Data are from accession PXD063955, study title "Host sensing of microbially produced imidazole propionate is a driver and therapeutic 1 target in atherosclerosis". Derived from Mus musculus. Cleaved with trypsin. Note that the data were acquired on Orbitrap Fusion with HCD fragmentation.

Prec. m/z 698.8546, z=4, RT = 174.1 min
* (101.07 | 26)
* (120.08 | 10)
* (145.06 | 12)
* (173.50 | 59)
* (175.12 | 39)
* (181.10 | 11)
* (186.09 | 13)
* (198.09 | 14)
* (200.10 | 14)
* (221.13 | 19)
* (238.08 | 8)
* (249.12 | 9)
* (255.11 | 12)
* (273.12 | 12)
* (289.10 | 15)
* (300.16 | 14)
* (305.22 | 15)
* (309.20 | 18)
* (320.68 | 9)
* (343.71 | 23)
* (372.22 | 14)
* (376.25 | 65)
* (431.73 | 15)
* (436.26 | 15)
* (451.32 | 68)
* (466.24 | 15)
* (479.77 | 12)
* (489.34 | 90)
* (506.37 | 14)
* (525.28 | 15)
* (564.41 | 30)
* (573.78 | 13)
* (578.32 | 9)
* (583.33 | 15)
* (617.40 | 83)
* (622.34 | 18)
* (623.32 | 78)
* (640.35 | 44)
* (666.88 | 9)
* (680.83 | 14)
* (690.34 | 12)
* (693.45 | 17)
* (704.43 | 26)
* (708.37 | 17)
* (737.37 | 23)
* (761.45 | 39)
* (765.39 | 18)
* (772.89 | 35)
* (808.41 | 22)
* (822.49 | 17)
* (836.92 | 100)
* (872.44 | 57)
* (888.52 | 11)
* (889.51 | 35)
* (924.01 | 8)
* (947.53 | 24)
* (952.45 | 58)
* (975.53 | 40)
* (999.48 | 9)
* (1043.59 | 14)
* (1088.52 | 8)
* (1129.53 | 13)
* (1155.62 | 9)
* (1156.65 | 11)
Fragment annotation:
836.92,y15^2
489.34,b2
617.40,b3
623.32,y10^2
376.25,b1
952.45,y17^2
872.44,y16^2
640.35,y5
175.12,y1
761.45,b5
772.89,y13^2
889.51,b6
704.43,b4
101.07,immonium Q
737.37,y12^2
808.41,y14^2
221.13,int FT-CO
622.34,y5-H2O
466.24,int PPRD
289.10,int QC(cam)
305.22,intact tag
680.83,y11^2
300.16,int ALD
200.10,int AGA
573.78,y9^2
186.09,int GQ
1129.53,y9-NH3
145.06,int SG
273.12,y2-NH3
120.08,immonium F
320.68,y5^2
249.12,int FT
999.48,y8
Match: (tmtpro)-ALQSGQC(cam)AGAALDVFTEEPPRDR
Estimated probability: 99%
Lower-ranked matches: n/a
Formula: C112[13C]7H191N33[15N]2O40S | Precursor mass error: +0.3 ppm | Intensity explained: 65% | Cleavages seen: 17 of 22 | Source protein: D-3-phosphoglycerate dehydrogenase (Phgdh, Q61753) | Residues: 248-270